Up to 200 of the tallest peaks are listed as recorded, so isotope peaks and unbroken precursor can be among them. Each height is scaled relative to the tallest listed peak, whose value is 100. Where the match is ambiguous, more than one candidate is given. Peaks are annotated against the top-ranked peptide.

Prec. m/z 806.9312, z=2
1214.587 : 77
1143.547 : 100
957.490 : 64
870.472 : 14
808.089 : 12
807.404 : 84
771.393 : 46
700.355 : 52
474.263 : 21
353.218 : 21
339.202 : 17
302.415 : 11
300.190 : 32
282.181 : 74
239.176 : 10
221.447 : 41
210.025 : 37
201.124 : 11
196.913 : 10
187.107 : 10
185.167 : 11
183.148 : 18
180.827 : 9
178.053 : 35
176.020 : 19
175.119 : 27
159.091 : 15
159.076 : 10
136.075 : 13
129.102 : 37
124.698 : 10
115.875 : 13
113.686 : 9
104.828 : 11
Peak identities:
y1: 175.119
b2: 187.107
b3-H2O: 282.181
b3: 300.190
y4: 474.263
y6: 700.355
y7: 771.393
y8: 870.472
y9: 957.490
y11: 1143.547
y12: 1214.587
Best hit: VSLVAGESVAPEAVER
Assignment confidence: 0.99
Runners-up: none close
Modifications: none | Molecular formula: C69H117N19O25 | Precursor error: +0.6 ppm | Intensity explained: 53% | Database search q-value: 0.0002 | Observed mass: 1611.848 Da

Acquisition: Proteolysis: trypsin. Acquisition was done on Orbitrap Fusion. These are deconvoluted peaks, so an ion of higher charge, the precursor included, can appear at its 1+ m/z.